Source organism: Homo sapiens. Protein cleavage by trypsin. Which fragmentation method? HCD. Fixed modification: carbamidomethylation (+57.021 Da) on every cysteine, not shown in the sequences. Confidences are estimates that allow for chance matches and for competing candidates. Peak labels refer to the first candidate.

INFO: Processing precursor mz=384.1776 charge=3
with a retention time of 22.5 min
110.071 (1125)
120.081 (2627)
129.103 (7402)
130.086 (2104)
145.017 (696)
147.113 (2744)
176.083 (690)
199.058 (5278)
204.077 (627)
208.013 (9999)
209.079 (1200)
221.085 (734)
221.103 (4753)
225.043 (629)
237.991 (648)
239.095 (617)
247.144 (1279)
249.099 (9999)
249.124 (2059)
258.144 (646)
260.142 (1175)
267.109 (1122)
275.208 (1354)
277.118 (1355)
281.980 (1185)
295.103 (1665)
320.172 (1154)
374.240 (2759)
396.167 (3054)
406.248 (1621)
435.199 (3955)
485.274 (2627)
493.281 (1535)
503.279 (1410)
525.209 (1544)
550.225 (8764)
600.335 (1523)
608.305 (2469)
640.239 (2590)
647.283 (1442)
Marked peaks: 147.113 y1 +K, 275.208 y2 +K, 406.248 y3 +M, 493.281 y4 +S, 247.144 y4^2, 608.305 y5 +D, 267.109 b2 +EH, 129.103 y1-H2O, 130.086 y1-NH3, 249.099 b2-H2O, 396.167 b3-H2O, 525.209 b4-H2O, 640.239 b5-H2O, 110.071 imm(H), 120.081 imm(F)
Candidate peptides:
  EHFEDSMKK (99%)
Modified residues: none; Formula: C49H75N13O17S; Calculated mass: 1149.5125 Da; Mass error: -1.3 ppm; Explained intensity: 43%; Bonds covered: 6 of 8; Protein: Centrosomal protein POC5 (POC5, Q8NA72); Species: Homo sapiens; Neutral mass: 1149.511 Da